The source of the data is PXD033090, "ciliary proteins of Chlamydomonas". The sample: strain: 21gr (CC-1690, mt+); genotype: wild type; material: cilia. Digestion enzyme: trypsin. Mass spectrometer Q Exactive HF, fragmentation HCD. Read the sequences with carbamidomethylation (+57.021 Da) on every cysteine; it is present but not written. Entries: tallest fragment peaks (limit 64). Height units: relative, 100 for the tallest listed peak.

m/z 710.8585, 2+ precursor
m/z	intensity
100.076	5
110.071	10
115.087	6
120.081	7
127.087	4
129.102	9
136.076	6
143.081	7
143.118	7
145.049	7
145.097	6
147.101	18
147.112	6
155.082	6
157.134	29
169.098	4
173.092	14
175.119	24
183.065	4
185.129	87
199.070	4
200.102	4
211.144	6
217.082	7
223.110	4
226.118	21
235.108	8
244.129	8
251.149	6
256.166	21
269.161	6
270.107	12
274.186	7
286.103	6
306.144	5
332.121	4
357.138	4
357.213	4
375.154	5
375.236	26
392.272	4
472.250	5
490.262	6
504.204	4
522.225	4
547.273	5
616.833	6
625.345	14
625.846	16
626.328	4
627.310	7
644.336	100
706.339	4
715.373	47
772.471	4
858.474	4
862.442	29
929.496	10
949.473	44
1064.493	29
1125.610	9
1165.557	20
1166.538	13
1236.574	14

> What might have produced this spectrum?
{"LAATDSFAPGDTVR": "99%"}

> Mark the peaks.
115.087 = internal AA-CO; 120.081 = F immonium; 127.087 = internal PG-CO; 143.081 = internal AA; 145.097 = internal AT-CO; 155.082 = internal PG; 157.134 = a2; 169.098 = internal AP; 173.092 = internal AT; 175.119 = y1; 185.129 = b2; 199.070 = internal TD-H2O; 217.082 = internal TD; 226.118 = internal APG; 235.108 = internal SF; 244.129 = internal AAT; 256.166 = b3; 270.107 = internal PGD; 274.186 = y2; 306.144 = internal SFA; 357.213 = b4; 375.154 = internal ATDS; 375.236 = y3; 472.250 = y4-H2O; 490.262 = y4; 626.328 = y6-H2O; 627.310 = y6-NH3; 644.336 = y6; 706.339 = b7; 715.373 = y7; 862.442 = y8; 949.473 = y9; 1064.493 = y10; 1165.557 = y11; 1236.574 = y12